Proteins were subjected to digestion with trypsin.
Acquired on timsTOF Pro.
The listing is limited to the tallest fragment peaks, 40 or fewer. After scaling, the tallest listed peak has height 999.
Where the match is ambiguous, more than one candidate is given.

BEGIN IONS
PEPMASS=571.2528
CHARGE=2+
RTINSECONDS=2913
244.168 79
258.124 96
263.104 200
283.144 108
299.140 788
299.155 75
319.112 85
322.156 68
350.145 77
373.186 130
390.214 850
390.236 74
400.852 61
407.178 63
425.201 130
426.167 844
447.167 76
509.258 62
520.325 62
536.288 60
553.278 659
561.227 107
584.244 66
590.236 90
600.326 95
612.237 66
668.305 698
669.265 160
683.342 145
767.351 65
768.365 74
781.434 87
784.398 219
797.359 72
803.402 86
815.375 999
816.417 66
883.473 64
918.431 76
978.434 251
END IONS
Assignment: YYFDYWGK - 99%
Mods: none
Chemical formula: C59H68N10O14
Theoretical neutral mass: 1140.4916 Da
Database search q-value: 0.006
What each peak is:
y6 815.38
y3 390.21
int(YFD) 426.17
a2 299.14
y5 668.31
y4 553.28
y7 978.43
int(FD) 263.10
y3-NH3 373.19
y6-H2O 797.36